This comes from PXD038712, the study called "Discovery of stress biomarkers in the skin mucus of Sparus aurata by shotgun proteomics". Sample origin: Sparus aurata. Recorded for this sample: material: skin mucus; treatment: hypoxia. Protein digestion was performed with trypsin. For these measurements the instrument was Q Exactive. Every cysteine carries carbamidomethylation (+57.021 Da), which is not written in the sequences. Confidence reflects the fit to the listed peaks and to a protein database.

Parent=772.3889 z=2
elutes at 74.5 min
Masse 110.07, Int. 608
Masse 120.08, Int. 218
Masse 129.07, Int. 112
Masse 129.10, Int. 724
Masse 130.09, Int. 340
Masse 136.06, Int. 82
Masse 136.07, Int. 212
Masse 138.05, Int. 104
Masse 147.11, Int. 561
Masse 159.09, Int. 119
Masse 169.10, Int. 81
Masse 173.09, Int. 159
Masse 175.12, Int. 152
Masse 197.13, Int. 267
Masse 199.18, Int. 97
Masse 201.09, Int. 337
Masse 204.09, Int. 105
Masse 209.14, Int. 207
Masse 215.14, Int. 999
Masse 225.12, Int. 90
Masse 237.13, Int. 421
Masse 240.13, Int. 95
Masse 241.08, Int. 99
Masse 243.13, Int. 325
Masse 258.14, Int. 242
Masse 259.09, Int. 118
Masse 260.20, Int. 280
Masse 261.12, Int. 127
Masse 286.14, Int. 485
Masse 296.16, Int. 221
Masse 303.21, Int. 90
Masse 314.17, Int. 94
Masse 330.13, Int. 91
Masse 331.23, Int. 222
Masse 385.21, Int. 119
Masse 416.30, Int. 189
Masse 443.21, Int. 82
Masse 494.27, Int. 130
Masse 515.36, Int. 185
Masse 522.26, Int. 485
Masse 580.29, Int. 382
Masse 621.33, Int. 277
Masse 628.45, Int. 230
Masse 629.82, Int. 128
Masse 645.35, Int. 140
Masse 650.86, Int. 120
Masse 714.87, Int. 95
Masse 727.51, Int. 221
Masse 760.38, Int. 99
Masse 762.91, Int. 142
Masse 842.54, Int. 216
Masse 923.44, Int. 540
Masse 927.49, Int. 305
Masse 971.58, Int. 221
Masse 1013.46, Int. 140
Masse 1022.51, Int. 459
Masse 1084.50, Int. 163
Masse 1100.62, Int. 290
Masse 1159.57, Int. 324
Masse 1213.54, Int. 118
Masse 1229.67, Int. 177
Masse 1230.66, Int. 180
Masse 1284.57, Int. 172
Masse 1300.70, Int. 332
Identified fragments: y1 +K 147.11; y2 +L 260.20; y3 +A 331.23; y6 +NAE 645.35; y7 +D 760.38; y8 +Y 923.44; y9 +V 1022.51; y10 +H 1159.57; y10²⁺ 580.29; y11²⁺ +V 629.82; y13²⁺ +GI 714.87; b3 +DGI 286.14; b4 +V 385.21; b5 +H 522.26; b6 +V 621.33; b9 +YDN 1013.46; b10 +A 1084.50; b11 +E 1213.54; b12 +A 1284.57; y1-H2O 129.10; y1-NH3 130.09; a3 258.14; a5 494.27; AE-CO internal 173.09; AE internal 201.09; VH-CO internal 209.14; VH internal 237.13; EAL-H2O internal 296.16; EAL internal 314.17; immonium H 110.07; immonium Y 136.07
Top candidate: DGIVHVYDNAEALK (99%)
Mods: none
Formula: C68H106N18O23
Calculated monoisotopic mass: 1542.7678 Da
Matched intensity: 59%
Bonds covered: 12 of 13
Neutral mass: 1542.763 Da